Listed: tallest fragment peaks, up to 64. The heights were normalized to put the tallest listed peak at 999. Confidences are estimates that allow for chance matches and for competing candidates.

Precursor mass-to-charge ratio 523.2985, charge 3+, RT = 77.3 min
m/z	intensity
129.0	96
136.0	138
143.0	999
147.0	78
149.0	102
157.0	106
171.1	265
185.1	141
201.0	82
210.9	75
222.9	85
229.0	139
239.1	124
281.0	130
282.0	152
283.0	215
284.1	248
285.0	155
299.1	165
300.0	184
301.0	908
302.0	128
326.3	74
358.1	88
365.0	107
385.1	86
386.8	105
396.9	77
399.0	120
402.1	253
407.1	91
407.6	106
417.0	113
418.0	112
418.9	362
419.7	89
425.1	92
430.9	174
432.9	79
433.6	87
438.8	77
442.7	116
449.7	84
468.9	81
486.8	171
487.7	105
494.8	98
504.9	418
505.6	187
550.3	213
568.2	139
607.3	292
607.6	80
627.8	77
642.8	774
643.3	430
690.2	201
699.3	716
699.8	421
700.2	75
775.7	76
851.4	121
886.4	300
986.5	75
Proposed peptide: GLLANNVDKLQTPGK
Probability correct: 99%
PTMs: none | Monoisotopic mass: 1566.8730 Da | Precursor error: +0.5 ppm | Cleavages seen: 9 of 14 | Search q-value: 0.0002
Peak annotations:
129.0	96	y1-H2O
136.0	138	unknown
143.0	999	a2
147.0	78	y1
149.0	102	unknown
157.0	106	unknown
171.1	265	b2
185.1	141	unknown
201.0	82	unknown
210.9	75	unknown
222.9	85	unknown
229.0	139	unknown
239.1	124	unknown
281.0	130	unknown
282.0	152	unknown
283.0	215	unknown
284.1	248	b3
285.0	155	unknown
299.1	165	unknown
300.0	184	unknown
301.0	908	y3
302.0	128	unknown
326.3	74	unknown
358.1	88	unknown
365.0	107	unknown
385.1	86	y4-NH3
386.8	105	unknown
396.9	77	unknown
399.0	120	unknown
402.1	253	y4
407.1	91	unknown
407.6	106	unknown
417.0	113	unknown
418.0	112	unknown
418.9	362	unknown
419.7	89	unknown
425.1	92	unknown
430.9	174	unknown
432.9	79	unknown
433.6	87	unknown
438.8	77	unknown
442.7	116	unknown
449.7	84	unknown
468.9	81	unknown
486.8	171	unknown
487.7	105	unknown
494.8	98	unknown
504.9	418	unknown
505.6	187	unknown
550.3	213	y10²⁺
568.2	139	unknown
607.3	292	y11²⁺
607.6	80	unknown
627.8	77	unknown
642.8	774	y12²⁺
643.3	430	y6
690.2	201	unknown
699.3	716	y13²⁺
699.8	421	unknown
700.2	75	unknown
775.7	76	unknown
851.4	121	unknown
886.4	300	y8
986.5	75	unknown

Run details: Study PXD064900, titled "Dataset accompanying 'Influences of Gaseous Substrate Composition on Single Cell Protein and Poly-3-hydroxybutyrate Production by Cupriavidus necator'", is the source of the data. Biological source: Cupriavidus necator H16. The peptides come from proteins digested with trypsin. Instrument = Orbitrap Fusion Lumos. MS2 resolution: low (0.5 m/z tolerance).